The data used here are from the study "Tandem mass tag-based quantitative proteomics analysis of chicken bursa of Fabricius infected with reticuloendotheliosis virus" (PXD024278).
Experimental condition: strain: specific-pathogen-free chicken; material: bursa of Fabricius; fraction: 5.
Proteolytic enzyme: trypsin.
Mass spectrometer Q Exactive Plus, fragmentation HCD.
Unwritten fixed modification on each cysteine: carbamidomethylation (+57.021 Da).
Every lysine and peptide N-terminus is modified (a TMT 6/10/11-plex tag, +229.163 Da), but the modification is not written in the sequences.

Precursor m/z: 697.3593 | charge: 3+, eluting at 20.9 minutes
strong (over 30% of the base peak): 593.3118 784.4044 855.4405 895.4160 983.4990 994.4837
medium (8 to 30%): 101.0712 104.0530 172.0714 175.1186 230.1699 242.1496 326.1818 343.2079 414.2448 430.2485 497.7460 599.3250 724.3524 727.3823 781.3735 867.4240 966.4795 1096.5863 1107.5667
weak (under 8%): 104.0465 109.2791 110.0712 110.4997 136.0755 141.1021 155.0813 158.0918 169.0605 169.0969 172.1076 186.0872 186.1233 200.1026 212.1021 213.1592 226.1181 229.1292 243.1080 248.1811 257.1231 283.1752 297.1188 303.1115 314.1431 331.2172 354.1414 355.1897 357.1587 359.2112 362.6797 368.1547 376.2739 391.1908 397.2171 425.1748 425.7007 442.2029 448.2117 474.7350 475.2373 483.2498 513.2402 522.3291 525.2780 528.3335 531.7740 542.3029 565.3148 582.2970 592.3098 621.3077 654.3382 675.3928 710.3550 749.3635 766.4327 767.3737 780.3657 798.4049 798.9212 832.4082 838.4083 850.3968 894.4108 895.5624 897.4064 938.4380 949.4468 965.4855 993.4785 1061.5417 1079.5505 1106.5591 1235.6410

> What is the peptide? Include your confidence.
- EAYMGNVLQAGQGQAPAR, probability 99%

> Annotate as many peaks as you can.
| m/z | ion |
|---|---|
| 101.0712 | imm. Q |
| 104.0530 | imm. M |
| 136.0755 | imm. Y |
| 141.1021 | AP-CO internal |
| 158.0918 | y1-NH3 |
| 169.0969 | AP internal |
| 172.0714 | GN internal |
| 172.1076 | y3(2+) |
| 175.1186 | y1 |
| 186.0872 | GQ internal |
| 200.1026 | QA internal |
| 213.1592 | VL internal |
| 229.1292 | y2-NH3 |
| 230.1699 | whole tag |
| 242.1496 | LQ internal |
| 243.1080 | GQG internal |
| 257.1231 | QAG internal |
| 303.1115 | MGN internal |
| 314.1431 | QGQ internal |
| 326.1818 | y3-NH3 |
| 331.2172 | a1 |
| 343.2079 | y3 |
| 359.2112 | b1 |
| 397.2171 | y4-NH3 |
| 414.2448 | y4 |
| 430.2485 | b2 |
| 525.2780 | y5-NH3 |
| 542.3029 | y5 |
| 565.3148 | a3 |
| 582.2970 | y6-NH3 |
| 593.3118 | b3 |
| 599.3250 | y6 |
| 710.3550 | y7-NH3 |
| 724.3524 | b4 |
| 727.3823 | y7 |
| 767.3737 | y8-NH3 |
| 781.3735 | b5 |
| 784.4044 | y8 |
| 838.4083 | y9-NH3 |
| 855.4405 | y9 |
| 867.4240 | a6 |
| 895.4160 | b6 |
| 966.4795 | y10-NH3 |
| 983.4990 | y10 |
| 994.4837 | b7 |
| 1079.5505 | y11-NH3 |
| 1096.5863 | y11 |
| 1107.5667 | b8 |

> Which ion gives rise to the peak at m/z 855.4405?
Peak at m/z 855.4405, assigned y9: the last 9 residues (AGQGQAPAR), charge 1+.

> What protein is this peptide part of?
acetyl-CoA C-acetyltransferase (ACAT1, A0A8V0XE68), residues 82 to 99.

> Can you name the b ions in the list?
b1, b2, b3, b4, b5, b6, b7 and b8.

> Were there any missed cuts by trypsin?
None present.